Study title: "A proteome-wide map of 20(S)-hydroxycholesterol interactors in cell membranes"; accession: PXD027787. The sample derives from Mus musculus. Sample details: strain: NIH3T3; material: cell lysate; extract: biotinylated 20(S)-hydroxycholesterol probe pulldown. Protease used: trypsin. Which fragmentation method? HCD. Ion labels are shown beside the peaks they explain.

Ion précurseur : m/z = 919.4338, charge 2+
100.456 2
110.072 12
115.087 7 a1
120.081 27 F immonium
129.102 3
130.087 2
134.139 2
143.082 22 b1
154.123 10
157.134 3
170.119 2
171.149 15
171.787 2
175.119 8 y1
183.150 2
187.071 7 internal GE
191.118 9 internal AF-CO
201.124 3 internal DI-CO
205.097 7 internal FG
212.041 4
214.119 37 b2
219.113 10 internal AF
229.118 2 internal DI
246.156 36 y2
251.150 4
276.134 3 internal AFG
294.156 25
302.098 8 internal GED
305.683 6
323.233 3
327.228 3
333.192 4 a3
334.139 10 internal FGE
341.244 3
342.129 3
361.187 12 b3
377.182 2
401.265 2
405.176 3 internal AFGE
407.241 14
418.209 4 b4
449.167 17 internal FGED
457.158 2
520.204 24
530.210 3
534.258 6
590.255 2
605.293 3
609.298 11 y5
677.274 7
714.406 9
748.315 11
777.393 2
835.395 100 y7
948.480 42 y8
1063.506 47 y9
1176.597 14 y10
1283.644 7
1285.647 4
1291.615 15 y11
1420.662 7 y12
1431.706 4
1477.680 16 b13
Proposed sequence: [Carbamyl]-VAFGEDIDLPETFDAR, probability 0.85
Theoretical neutral mass: 1836.8530 Da
Error: +0.0 ppm
Share of listed intensity explained: 70%
Cleavages seen: 13 of 15
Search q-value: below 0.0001
Taxon: Mus musculus
Stretches of unproven order: P10-E11, T12-F13